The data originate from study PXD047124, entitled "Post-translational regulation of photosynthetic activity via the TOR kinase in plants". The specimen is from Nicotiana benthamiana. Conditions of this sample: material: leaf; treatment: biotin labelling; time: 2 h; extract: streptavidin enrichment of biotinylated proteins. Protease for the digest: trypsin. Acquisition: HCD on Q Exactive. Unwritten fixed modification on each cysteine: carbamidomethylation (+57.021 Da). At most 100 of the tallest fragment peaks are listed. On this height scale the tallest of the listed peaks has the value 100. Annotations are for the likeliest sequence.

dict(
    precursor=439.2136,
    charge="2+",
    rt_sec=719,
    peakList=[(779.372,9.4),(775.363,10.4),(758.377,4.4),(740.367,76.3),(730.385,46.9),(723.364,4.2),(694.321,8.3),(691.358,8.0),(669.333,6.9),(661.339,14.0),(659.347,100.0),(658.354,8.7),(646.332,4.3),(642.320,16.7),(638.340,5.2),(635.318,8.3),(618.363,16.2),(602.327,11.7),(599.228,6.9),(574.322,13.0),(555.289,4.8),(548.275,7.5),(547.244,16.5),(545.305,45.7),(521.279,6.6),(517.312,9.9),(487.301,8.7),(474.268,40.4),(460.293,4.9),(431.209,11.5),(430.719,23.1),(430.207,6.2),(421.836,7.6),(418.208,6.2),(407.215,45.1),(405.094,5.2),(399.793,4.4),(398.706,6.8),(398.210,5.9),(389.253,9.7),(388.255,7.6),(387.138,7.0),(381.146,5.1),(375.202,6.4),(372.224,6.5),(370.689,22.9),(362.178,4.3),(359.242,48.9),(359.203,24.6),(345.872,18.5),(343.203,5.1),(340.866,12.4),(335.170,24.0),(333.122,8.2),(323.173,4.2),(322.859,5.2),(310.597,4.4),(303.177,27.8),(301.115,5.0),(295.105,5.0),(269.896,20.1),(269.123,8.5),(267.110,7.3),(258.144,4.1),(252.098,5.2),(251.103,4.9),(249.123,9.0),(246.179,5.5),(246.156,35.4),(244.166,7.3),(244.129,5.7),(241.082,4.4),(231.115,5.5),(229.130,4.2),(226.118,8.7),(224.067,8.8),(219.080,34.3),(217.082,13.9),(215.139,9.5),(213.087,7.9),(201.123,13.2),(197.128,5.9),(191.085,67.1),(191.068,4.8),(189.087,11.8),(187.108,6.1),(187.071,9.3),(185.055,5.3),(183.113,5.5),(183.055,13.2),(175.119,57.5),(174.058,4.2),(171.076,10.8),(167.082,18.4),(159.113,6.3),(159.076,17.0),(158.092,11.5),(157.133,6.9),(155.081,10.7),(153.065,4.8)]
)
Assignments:
mz,ion
175.119,y1
246.156,y2
359.242,y3
474.268,y4
545.305,y5
659.347,y6
730.385,y7
219.080,b2
333.122,b3
158.092,y1-NH3
229.130,y2-NH3
642.320,y6-NH3
155.081,b2-CH4SO
269.123,b3-CH4SO
387.138,b4-NH3
191.085,a2
407.215,p-CH4SO++
430.207,p-H2O++
301.115,internal-NAD
Top candidate: M(ox)ANADIAR (low, 50%) or M(ox)ANADLAR (low, 50%)
Neutral mass: 876.413 Da